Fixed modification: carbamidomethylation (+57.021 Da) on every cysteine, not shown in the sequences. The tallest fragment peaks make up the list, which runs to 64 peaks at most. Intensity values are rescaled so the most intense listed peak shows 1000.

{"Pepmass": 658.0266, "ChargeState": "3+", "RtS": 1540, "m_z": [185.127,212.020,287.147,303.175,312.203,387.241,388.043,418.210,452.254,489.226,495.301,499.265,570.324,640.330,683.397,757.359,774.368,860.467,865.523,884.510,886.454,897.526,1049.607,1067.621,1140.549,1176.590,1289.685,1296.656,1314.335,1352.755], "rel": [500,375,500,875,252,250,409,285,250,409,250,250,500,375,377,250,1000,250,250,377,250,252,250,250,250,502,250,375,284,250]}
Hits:
#1 LAVSGAALLSTTLDGIADQR	good, 90%
Theoretical neutral mass: 1971.0637 Da
Mass error: -2.9 ppm
Cleavages seen: 7 of 19
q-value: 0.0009
Measured neutral mass: 1971.058 Da
Peak identities: 303.18 is y(2); 418.21 is y(3); 774.37 is y(7); 1176.59 is y(11); 1289.69 is y(12); 185.13 is b(2); 570.32 is b(7); 683.40 is b(8); 757.36 is y(7)-NH3; 865.52 is b(10)-H2O; 1067.62 is b(12)-H2O; 1352.76 is b(15)-H2O

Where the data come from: Conditions of this sample: organism: Mycobacterium bovis BCG; medium: Sauton medium; extract: SDS-PAGE gel band, in-gel trypsin digest. Digested with trypsin. Mass spectrometer used: TripleTOF 5600.